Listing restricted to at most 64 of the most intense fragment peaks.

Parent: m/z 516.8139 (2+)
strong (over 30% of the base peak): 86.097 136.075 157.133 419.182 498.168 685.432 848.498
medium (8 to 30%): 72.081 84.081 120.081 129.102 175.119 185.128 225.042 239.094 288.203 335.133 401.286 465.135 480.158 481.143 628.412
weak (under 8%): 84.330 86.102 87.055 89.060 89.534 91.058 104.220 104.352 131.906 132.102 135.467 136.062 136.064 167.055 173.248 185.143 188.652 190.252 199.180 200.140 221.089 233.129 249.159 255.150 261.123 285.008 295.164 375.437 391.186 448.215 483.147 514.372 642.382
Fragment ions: [(86.097, "imm(L/I)"), (87.055, "imm(N)"), (136.075, "imm(Y)"), (157.133, "a(2)"), (175.119, "y(1)"), (185.128, "b(2)"), (221.089, "internal-YG"), (288.203, "y(2)"), (335.133, "internal-YGN"), (401.286, "y(3)"), (448.215, "internal-LYGN"), (514.372, "y(4)"), (628.412, "y(5)"), (685.432, "y(6)"), (848.498, "y(7)")]
Call: ALYGNLILR
How sure: very strong, 99%
Other candidates: none
Chemical formula: C48H81N13O12; Intensity explained: 57%; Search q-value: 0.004; Protein: Fucose mutarotase (FUOM, A2VDF0); Residues: 136-144; Taxon: Homo sapiens; Stretches of unproven order: A1-L2

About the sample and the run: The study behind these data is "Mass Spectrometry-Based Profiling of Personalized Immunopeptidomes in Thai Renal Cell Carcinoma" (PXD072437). The sample derives from Homo sapiens. Experimental condition: material: kidney tumour tissue; clinical group: renal cell carcinoma; extract: HLA class I immunopeptides (W6/32 immunoprecipitation); fraction: 5. Protease: none. MS instrument: Q Exactive HF.